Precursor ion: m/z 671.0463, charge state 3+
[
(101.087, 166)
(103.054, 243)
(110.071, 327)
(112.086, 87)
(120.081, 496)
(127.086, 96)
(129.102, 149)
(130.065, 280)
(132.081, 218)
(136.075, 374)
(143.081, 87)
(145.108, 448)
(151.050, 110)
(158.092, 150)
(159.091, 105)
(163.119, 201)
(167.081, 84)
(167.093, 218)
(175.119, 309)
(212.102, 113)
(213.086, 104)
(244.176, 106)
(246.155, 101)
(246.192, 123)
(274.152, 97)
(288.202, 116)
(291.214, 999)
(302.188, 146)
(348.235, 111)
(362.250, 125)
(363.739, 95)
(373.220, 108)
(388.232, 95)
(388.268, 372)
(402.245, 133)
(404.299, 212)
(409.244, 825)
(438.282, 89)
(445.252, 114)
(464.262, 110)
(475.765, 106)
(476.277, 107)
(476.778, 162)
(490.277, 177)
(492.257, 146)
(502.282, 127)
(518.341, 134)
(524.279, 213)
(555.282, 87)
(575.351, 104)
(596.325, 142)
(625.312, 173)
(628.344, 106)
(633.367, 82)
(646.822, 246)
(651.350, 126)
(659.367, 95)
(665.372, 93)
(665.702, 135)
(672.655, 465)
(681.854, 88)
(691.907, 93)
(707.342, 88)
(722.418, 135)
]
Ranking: {"(+144.10)-EAFTNK(+144.10)PNVFTVVTR": "confident"}
Monoisotopic mass: 2010.1142 Da
Precursor error: +1.4 ppm
Share of listed intensity explained: 24%
Bond coverage: 7 of 14
Source protein: Filamin-B (FLNB, O75369)
Taxon: Homo sapiens
Observed mass: 2010.117 Da
Order taken from the database: A2-F3, T4-N5, P7-V9, T11-T14
Fragment ions: 120.081 [imm(F)], 145.108 [whole tag], 175.119 [y1], 490.277 [b6^2], 158.092 [y1-17], 492.257 [b3], 722.418 [y6], 665.702 [parent-17^3 M+1], 402.245 [y7-18^2], 464.262 [a3], 575.351 [y5], 246.155 [a1], 274.152 [b1], 665.372 [parent-17^3], 707.342 [b5], 112.086 [imm(R-17)]

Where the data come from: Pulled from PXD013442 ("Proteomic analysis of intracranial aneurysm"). The sample was obtained from Homo sapiens. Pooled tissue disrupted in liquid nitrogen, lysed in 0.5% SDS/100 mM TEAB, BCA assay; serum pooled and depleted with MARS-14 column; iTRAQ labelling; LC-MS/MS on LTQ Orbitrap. Sample details: material: brain vessel tissue; groups in itraq mix: control and three intracranial aneurysm subgroups (pooled). Proteins were digested with trypsin. These are HCD spectra acquired on LTQ Orbitrap.